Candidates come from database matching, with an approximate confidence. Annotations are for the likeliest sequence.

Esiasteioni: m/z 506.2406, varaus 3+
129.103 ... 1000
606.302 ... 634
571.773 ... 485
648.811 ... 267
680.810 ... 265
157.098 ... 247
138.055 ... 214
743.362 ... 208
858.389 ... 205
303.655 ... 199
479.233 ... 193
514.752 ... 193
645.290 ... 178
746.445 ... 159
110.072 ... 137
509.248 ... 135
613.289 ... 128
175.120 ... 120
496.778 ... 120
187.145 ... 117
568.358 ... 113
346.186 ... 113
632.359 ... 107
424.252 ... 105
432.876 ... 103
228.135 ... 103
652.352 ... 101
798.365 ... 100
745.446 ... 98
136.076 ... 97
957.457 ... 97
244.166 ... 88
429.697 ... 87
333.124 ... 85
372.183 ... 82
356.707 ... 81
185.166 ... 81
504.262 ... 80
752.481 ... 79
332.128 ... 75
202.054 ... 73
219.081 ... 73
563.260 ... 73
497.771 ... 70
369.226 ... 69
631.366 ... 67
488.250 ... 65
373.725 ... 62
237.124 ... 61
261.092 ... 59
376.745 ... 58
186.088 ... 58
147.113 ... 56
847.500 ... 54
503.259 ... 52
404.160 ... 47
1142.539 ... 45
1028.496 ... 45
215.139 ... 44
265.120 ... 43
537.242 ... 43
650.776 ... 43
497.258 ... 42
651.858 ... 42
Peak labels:
175.120,y1 +R
346.186,y4 +GGG
509.248,y5 +Y
606.302,y6 +P
303.655,y6^2+
743.362,y7 +H
372.183,y7^2+
858.389,y8 +D
429.697,y8^2+
957.457,y9 +V
479.233,y9^2+
1028.496,y10 +A
514.752,y10^2+
1142.539,y11 +N
571.773,y11^2+
645.290,y12^2+ +M(+15.99)
680.810,y13^2+ +A
157.098,b2 +GV
228.135,b3 +A
563.260,y11-17^2+
613.289,y12-64^2+
648.811,y13-64^2+
129.103,a2
186.088,int NA
219.081,int AM(+15.99)
333.124,int AM(+15.99)N
404.160,int AM(+15.99)NA
110.072,imm(H)
136.076,imm(Y)
Top hit: GVAM(+15.99)NAVDHPYGGGR
Probability correct: 99%
Theoretical neutral mass: 1515.6889 Da
Precursor error: +7.3 ppm
Bond coverage: 11 of 14
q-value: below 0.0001
From protein: Large ribosomal subunit protein uL2 (rpl2, Q6LX08)
Protein's organism: Methanococcus maripaludis
Neutral mass: 1515.700 Da
Residues whose order the peaks leave open: G1-V2

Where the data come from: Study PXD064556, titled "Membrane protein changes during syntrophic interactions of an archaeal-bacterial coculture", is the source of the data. Species listed for the study: Nitratidesulfovibrio vulgaris str. Hildenborough and Methanococcus maripaludis S2. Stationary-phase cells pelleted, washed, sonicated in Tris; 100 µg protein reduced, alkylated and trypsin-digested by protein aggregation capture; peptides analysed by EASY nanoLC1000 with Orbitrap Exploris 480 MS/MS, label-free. Sample details: material: whole cells; medium: CCMA medium, anaerobic, 37 °C; time: stationary phase. enzyme=trypsin. Data were collected with HCD fragmentation on Orbitrap Exploris 480.